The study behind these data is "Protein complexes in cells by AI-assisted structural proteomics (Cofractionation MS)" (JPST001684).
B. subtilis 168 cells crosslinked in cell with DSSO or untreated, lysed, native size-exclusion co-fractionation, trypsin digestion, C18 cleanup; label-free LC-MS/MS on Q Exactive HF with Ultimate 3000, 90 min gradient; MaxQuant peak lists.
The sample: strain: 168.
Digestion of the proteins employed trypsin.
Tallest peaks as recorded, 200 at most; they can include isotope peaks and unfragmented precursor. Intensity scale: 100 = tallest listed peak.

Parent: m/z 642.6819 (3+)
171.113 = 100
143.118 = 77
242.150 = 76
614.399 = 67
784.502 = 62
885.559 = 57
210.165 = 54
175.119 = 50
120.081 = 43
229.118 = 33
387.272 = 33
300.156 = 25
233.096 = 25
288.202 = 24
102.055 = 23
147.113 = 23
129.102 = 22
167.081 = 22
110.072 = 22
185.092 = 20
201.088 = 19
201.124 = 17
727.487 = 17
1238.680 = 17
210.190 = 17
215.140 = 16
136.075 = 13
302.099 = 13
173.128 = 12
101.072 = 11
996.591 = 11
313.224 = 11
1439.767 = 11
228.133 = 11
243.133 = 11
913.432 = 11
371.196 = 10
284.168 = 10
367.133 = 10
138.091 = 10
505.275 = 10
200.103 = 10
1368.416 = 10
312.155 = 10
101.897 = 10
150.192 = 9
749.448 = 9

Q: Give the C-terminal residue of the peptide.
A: R = arginine.

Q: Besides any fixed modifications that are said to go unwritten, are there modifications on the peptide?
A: No, none.

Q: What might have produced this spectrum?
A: VAAVEAEGDAQTGINIVLR
Confidence: 0.99

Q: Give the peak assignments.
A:
171.113,b2
143.118,a2
242.150,b3
614.399,y5
784.502,y7
885.559,y8
175.119,y1
229.118,int. VE
387.272,y3
300.156,int. AVE
288.202,y2
102.055,Imm-E
201.088,int. EA
201.124,int. VE-CO
727.487,y6
1238.680,y12-H2O
302.099,int. EGD
101.072,Imm-Q
996.591,y9-NH3
1439.767,y14-NH3
228.133,int. IN
913.432,b10
371.196,int. AAVE
200.103,int. AQ

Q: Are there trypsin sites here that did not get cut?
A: None.

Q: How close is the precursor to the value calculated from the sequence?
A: Theoretical m/z = 642.6812, thus error = +1.1 ppm.